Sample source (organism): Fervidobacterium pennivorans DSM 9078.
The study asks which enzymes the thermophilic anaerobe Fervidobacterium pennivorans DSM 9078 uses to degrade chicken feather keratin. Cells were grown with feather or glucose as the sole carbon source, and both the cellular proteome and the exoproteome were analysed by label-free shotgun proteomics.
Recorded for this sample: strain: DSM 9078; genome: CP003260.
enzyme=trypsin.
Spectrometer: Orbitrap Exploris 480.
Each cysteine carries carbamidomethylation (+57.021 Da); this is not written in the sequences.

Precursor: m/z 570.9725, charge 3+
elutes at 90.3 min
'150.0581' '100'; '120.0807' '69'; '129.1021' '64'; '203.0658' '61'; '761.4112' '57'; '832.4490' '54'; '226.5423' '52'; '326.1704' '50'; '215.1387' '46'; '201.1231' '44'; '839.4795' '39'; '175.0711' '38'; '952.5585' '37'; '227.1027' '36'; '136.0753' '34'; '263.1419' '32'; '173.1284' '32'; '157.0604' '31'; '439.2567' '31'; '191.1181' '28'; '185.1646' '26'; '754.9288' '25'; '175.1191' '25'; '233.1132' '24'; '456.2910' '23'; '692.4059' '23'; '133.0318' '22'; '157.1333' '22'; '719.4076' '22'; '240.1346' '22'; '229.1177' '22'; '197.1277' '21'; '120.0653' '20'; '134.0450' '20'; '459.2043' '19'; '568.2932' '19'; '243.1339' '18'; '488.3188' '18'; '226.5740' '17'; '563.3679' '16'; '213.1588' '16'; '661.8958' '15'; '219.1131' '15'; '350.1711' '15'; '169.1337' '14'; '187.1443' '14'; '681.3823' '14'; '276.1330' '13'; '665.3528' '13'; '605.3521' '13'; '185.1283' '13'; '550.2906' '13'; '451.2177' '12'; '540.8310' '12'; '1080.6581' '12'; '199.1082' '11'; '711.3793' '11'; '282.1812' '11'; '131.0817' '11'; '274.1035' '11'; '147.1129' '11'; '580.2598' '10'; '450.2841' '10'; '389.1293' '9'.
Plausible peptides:
- SDADIEKLFEIFRK, probability 0.99
Mods: none; Elemental formula: C78H123N19O24; Monoisotopic mass: 1709.8988 Da; Error: -1.8 ppm; Cleavages seen: 11 of 13; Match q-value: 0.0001; Source protein: Pyrophosphate--fructose 6-phosphate 1-phosphotransferase (pfp, H9UDC8); Organism: Fervidobacterium pennivorans; Residues whose order the peaks leave open: S1-D2, F12-R13
Peaks accounted for: 120.08 is imm F | 129.10 is y1-H2O+ | 203.07 is b2+ | 839.48 is y6+ | 175.07 is a2+ | 952.56 is y7+ | 754.93 is y12++ | 692.41 is y5+ | 719.41 is y11++ | 563.37 is y4+ | 661.90 is y10++ | 605.35 is y9++ | 540.83 is y8++ | 1080.66 is y8+ | 274.10 is b3+ | 147.11 is y1+ | 450.28 is y3+ | 389.13 is b4+